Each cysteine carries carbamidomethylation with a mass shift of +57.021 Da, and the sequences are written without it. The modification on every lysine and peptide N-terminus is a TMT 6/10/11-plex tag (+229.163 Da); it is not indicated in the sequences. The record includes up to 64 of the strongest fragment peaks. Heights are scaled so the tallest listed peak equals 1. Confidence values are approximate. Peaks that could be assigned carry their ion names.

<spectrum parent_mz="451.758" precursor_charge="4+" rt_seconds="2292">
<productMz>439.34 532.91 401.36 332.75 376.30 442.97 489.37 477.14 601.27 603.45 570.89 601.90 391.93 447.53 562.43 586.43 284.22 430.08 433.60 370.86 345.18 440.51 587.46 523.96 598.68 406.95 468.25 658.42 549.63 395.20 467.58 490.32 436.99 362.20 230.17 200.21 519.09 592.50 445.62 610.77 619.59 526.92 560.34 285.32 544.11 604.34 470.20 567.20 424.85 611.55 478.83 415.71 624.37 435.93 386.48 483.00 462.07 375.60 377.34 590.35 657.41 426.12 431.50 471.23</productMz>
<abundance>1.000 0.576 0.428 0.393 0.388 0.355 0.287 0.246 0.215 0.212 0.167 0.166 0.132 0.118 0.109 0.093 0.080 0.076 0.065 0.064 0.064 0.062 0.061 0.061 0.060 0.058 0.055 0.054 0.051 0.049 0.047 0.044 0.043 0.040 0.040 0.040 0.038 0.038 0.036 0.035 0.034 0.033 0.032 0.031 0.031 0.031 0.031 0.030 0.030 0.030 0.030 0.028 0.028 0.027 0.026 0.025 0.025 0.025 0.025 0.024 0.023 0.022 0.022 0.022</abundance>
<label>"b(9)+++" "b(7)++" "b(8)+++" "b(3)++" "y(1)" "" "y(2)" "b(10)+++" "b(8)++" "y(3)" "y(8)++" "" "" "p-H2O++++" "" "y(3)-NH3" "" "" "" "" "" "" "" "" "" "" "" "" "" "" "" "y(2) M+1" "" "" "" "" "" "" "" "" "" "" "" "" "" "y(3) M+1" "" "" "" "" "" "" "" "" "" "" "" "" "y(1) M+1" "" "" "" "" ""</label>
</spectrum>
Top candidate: RYDALSEHNLK
Estimated confidence: 99%
Chemical formula: C74[13C]8H132N20[15N]2O23; Share of listed intensity explained: 62%; Taxon: Homo sapiens; Precursor neutral mass: 1803.003 Da; Order not shown by the fragments: R1-D3, A4-E7

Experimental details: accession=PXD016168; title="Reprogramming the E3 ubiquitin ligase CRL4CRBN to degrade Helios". The biological source of the sample is Homo sapiens. Sample conditions: run type: fraction series; strain: Jurkat; material: cells; health: T-cell acute lymphoblastic leukemia cell line; time: 4 hours; tmt channels: vehicle (DMSO) x3, ALV1 1 µM, ALV2 1 µM; fraction: 24. The sample was digested using trypsin. MS instrument: Orbitrap Fusion Lumos | fragmentation: CID. Fragment masses are of low resolution, good to about 0.5 m/z.